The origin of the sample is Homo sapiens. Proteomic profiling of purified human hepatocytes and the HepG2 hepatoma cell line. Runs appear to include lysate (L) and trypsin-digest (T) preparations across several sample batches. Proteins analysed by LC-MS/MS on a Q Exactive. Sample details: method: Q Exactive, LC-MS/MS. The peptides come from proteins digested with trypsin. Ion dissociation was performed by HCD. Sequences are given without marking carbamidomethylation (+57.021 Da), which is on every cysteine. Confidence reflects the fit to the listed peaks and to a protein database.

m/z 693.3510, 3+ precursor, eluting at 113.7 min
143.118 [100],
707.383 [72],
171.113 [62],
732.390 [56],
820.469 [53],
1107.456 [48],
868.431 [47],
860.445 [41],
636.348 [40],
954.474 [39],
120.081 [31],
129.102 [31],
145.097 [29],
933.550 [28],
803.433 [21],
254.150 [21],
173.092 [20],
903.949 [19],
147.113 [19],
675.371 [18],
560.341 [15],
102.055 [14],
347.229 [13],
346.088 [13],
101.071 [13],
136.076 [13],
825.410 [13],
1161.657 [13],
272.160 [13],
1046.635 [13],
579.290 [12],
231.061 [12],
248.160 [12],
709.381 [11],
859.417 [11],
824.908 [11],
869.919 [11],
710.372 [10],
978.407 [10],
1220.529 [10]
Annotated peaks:
- a2, 143.12
- y6, 707.38
- b2, 171.11
- y7, 820.47
- y15++, 868.43
- y5, 636.35
- y17++, 954.47
- immonium F, 120.08
- y1-H2O, 129.10
- int TA-CO, 145.10
- y8, 933.55
- y7-NH3, 803.43
- b3-H2O, 254.15
- int TA, 173.09
- y16++, 903.95
- y1, 147.11
- immonium E, 102.06
- y14++ 13C, 825.41
- y10, 1161.66
- b3, 272.16
- y9, 1046.64
- y15-H2O++, 859.42
- y14++, 824.91
- y12++, 710.37
Ranking:
1. AVTASNDEEDLLIAGEFRK, probability 0.99
Modified residues: none
Formula: C89H144N24O33
Error: -0.8 ppm
Matched intensity: 70%
Backbone bonds with an ion: 12 of 18
Protein: Protein cordon-bleu (COBL, O75128)
Protein positions: 473-491
Organism: Homo sapiens
Neutral mass: 2077.031 Da
Stretches of unproven order: A1-V2, N6-D7, G15-R18